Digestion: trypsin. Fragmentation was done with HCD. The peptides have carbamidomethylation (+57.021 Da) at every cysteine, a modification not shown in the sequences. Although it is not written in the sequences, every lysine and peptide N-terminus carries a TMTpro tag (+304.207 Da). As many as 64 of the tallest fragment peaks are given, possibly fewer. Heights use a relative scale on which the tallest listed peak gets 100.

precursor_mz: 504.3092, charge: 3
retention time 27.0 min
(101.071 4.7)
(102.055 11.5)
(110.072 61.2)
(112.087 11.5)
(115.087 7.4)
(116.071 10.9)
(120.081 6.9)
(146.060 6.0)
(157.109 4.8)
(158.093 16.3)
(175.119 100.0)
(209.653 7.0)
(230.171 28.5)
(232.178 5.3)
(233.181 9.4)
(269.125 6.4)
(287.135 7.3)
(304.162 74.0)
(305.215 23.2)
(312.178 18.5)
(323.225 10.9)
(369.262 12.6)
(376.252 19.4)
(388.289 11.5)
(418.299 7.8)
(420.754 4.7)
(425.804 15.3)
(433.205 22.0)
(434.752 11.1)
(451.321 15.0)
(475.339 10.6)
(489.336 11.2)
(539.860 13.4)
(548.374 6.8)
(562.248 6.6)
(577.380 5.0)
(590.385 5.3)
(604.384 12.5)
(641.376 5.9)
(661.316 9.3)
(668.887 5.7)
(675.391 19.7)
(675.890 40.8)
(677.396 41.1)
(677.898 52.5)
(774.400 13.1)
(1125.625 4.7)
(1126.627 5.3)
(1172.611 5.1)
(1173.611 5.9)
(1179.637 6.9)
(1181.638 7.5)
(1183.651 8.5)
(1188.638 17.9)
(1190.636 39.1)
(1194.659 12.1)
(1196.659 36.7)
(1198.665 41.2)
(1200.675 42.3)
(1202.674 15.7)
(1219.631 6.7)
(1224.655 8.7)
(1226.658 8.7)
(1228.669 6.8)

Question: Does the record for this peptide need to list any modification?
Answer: No modifications to list.

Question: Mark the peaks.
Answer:
| m/z | ion |
|---|---|
| 102.055 | imm E |
| 112.087 | imm R-17 |
| 157.109 | y1-18 |
| 158.093 | y1-17 |
| 175.119 | y1 |
| 287.135 | y2-17 |
| 304.162 | y2 |
| 305.215 | tag ion |
| 369.262 | b1^2+ |
| 425.804 | b2^2+ |
| 433.205 | y3 |
| 475.339 | b3^2+ |
| 539.860 | b4^2+ |
| 562.248 | y4 |
| 604.384 | b5^2+ |
| 661.316 | y5 |
| 774.400 | y6 |

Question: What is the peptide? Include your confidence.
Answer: KIVEEER (prob. 99%)